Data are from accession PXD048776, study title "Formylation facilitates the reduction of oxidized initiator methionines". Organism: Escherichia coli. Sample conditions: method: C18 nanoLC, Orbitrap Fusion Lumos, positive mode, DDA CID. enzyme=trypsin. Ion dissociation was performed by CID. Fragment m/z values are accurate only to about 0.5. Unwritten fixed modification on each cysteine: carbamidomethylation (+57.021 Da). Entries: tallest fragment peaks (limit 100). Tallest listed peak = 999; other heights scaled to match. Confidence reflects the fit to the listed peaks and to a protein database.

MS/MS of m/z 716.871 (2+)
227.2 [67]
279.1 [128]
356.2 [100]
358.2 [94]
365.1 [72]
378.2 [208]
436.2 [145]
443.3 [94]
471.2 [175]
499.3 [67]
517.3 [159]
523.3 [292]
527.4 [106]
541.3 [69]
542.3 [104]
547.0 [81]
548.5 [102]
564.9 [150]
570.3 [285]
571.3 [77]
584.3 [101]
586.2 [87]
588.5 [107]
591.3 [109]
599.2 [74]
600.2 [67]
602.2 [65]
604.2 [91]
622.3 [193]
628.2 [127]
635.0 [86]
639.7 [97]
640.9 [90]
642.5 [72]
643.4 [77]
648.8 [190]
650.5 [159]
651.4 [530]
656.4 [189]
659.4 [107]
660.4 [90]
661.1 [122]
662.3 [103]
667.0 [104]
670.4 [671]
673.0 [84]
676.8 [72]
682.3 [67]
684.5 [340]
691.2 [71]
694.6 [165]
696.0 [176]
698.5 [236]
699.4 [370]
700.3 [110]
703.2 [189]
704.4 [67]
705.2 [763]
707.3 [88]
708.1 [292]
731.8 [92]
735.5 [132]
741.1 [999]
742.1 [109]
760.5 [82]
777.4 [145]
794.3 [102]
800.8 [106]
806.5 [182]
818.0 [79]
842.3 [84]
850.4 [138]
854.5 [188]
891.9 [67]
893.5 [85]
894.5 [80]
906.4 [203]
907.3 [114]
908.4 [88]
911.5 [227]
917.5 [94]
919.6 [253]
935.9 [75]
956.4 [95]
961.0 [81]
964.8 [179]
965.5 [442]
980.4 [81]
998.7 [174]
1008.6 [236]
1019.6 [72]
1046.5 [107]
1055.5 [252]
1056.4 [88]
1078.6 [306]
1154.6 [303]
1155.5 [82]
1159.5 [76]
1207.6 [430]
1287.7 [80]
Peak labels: y2 at 279.1, y3 at 378.2, a5 at 499.3, b5 at 527.4, y5 at 591.3, b6 at 656.4, y6 at 662.3, p-H2O²⁺ at 708.1, y7 at 777.4, b8 at 842.3, y8 at 906.4, y8 M+1 at 907.3, b9 at 956.4, y9 at 1019.6, b10 at 1055.5, b10 M+1 at 1056.4, b11 at 1154.6, b11 M+1 at 1155.5
ID: TLQAIEDANVVM(+15.99)L - 90%
Modifications: oxidation on M12
Elemental formula: C61H105N15O22S
Calculated monoisotopic mass: 1431.7279 Da
Cleavages seen: 8 of 12
Taxon: Escherichia coli
Specificity: one end was not made by the enzyme